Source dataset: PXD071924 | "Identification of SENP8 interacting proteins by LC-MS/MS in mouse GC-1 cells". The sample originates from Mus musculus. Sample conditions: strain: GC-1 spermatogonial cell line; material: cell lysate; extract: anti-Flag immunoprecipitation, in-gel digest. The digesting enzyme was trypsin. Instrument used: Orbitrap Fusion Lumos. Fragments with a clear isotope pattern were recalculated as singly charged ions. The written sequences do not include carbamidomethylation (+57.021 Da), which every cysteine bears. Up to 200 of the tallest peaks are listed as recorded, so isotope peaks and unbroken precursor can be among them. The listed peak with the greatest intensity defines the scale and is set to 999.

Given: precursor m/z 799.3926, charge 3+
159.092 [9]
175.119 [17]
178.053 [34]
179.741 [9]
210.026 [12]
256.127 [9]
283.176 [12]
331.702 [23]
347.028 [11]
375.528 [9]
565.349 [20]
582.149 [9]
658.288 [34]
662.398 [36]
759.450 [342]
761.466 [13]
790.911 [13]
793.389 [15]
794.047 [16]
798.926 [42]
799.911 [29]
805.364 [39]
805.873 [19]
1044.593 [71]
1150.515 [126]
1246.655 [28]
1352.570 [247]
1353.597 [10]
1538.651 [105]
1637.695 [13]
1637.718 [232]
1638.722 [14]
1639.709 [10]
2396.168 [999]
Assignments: y1 +R (175.119) | y5 (565.349) | y5^2+ (283.176) | y6 +P (662.398) | y6^2+ (331.702) | y7 +P (759.450) | y9 +WV (1044.593) | y11 +SD (1246.655) | b5 (658.288) | b9 (1150.515) | b11 +SD (1352.570) | b12 +W (1538.651) | b13 +V (1637.718) | precursor-18^3+ (793.389) | precursor (2396.168) | immonium W (159.092) | b13 isotope (1638.722)
Putative IDs: {"DRDRDLYTDSDWVPPPPPVR": "very likely"}
Formula: C106H158N30O34; Theoretical neutral mass: 2395.1557 Da; Precursor mass error: +0.1 ppm; Matched intensity: 89%; Cleavages seen: 8 of 19; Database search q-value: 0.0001; Measured neutral mass: 2395.156 Da; Order not fixed by the main ion series: D1-D5, L6-D9, S10-D11, P16-V19